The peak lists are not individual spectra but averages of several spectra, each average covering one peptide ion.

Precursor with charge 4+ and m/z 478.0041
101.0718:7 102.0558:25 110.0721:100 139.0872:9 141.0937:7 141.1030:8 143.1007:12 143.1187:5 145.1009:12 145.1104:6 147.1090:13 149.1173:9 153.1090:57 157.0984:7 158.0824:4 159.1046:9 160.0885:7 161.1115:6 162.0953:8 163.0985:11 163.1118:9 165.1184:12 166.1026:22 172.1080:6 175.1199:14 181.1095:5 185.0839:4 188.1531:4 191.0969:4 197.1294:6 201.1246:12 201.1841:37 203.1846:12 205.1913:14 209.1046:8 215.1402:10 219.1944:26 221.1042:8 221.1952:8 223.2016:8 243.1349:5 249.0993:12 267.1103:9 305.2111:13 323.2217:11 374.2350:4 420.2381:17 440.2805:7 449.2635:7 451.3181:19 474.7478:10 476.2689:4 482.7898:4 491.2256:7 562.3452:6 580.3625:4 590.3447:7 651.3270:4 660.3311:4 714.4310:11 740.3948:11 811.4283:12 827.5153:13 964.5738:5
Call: (itraq8)-N(deam)GIEIEHAC(cam)EK(itraq8) (prob. 0.99)
Mods: an iTRAQ 8-plex tag on the N-terminus, deamidation on N1, carbamidomethylation on C9 and an iTRAQ 8-plex tag on K11 | Chemical formula: C67[13C]14H133N21[15N]2O27S | Calculated mass: 1907.9872 Da | Explained intensity: 32% | Backbone bonds with an ion: 7 of 10 | Organism: Escherichia coli | Order taken from the database: G2-I3, E4-E6
Labelled peaks: Imm-E (102.0558) | Imm-H (110.0721) | intact tag (305.2111) | b1+ (420.2381) | a2+ (449.2635) | y1+ (451.3181) | y5++ (474.7478) | a3+ (562.3452) | y2+ (580.3625) | b3+ (590.3447) | y8-H2O++ (651.3270) | y8++ (660.3311) | y3+ (740.3948) | y4+ (811.4283)

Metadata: Sample origin: Escherichia coli. Acquired with HCD fragmentation.